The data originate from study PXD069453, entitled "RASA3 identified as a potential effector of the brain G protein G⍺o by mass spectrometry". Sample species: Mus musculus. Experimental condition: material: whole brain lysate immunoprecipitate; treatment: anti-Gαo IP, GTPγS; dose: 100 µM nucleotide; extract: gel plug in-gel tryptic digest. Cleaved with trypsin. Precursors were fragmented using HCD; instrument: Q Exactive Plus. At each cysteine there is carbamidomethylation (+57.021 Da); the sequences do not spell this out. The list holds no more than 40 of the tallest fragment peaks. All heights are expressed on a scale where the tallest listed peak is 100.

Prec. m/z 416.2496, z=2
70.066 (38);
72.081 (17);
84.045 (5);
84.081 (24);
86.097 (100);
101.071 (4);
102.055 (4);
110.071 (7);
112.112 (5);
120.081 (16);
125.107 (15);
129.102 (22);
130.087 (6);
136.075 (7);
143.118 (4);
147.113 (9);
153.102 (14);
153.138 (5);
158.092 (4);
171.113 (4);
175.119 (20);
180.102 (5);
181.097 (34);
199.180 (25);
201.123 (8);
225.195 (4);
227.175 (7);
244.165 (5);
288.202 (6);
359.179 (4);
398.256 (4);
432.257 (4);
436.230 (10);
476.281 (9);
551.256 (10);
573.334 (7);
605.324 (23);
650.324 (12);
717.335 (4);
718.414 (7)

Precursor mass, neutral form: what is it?
Take the m/z, subtract 1.00728, multiply what remains by 2, and you get 830.485 Da.

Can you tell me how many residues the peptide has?
7 residues.

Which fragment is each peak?
y1 at 175.119, y2 at 288.202, y4 at 476.281, y5 at 605.324, y6 at 718.414, b2 at 227.175, y1-NH3 at 158.092, a2 at 199.180, imm. E-H2O at 84.045, imm. L/I at 86.097, imm. E at 102.055

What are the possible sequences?
LLESTLR
Assignment confidence: almost certain
Other contenders: n/a

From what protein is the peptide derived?
Huntingtin (Htt, P42859), residues 2743 to 2749.

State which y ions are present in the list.
y1, y2, y4, y5 and y6.